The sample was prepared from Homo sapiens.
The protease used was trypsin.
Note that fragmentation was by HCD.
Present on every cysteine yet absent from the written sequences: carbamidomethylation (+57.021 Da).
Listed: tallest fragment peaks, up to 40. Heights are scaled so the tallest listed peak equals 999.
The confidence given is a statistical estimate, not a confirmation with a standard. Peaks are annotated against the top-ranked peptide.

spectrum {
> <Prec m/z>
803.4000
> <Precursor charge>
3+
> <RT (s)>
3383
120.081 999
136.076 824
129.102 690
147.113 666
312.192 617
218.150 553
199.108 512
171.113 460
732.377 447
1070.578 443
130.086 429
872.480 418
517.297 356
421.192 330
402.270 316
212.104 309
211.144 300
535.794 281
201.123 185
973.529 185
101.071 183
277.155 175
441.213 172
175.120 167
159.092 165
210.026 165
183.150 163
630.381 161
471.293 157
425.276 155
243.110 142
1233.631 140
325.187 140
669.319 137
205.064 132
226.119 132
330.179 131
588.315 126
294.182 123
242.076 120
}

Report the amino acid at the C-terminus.
It is lysine (K).

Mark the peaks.
147.113 -> y1 +K; 218.150 -> y2 +A; 402.270 -> y4 +AL; 517.297 -> y5 +D; 630.381 -> y6 +I; 872.480 -> y8 +NQ; 973.529 -> y9 +T; 1070.578 -> y10 +P; 535.794 -> y10^2; 199.108 -> b2 +TP; 312.192 -> b3 +L; 425.276 -> b4 +I; 732.377 -> b6 +CF; 129.102 -> y1-H2O; 130.086 -> y1-NH3; 201.123 -> y2-NH3; 294.182 -> b3-H2O; 171.113 -> a2; 183.150 -> PL-CO internal; 205.064 -> M[Oxidation]G internal; 211.144 -> PL internal; 243.110 -> NQ internal; 421.192 -> ICF internal; 669.319 -> PTNQID internal; 101.071 -> imm Q; 120.081 -> imm F

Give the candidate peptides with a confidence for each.
TPLICFLSM[Oxidation]GSDPTNQIDALAK
Confidence in the match: very strong

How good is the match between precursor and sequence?
A theoretical m/z of 803.3994 puts the error at +0.8 ppm.

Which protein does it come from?
Dynein axonemal heavy chain 8 (DNAH8, Q96JB1), residues 3908 to 3929.